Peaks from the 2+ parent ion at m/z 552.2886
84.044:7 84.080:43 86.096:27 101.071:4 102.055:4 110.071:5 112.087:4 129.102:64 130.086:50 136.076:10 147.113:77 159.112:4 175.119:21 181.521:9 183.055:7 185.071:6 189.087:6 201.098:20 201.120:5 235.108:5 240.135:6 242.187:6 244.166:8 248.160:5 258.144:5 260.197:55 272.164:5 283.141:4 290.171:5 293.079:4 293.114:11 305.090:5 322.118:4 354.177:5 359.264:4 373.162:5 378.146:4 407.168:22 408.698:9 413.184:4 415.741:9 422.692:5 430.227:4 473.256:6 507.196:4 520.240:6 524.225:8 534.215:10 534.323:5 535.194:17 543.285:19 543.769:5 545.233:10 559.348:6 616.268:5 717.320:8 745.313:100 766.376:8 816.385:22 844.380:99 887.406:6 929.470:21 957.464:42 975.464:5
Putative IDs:
1. ASDRDAEVLK (prob. 99%)
Calculated monoisotopic mass: 1102.5619 Da; Error: +0.7 ppm; Intensity explained: 72%; From protein: RING-type E3 ubiquitin transferase (KIW84_064611, A0A9D4WAR0); Protein's organism: Pisum sativum; Measured neutral mass: 1102.563 Da; Residues whose order the peaks leave open: A1-S2, R4-D5
Labelled peaks:
y1: 147.113
y2: 260.197
y3: 359.264
y5: 559.348
y7^2: 415.741
y8^2: 473.256
b5: 545.233
b6: 616.268
b7: 745.313
b7^2: 373.162
b8: 844.380
b8^2: 422.692
b9: 957.464
y1-H2O: 129.102
y1-NH3: 130.086
y2-H2O: 242.187
b4-NH3: 413.184
a7: 717.320
a8: 816.385
a9: 929.470
precursor-H2O^2: 543.285
precursor-NH3^2: 543.769
E-H2O immonium: 84.044
K-NH3 immonium: 84.080
L/I immonium: 86.096
E immonium: 102.055
R-NH3 immonium: 112.087

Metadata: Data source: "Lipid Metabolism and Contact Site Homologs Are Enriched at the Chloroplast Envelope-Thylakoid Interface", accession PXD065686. This sample is of Lathyrus oleraceus origin. Enzyme: trypsin. These spectra were measured on Orbitrap Eclipse.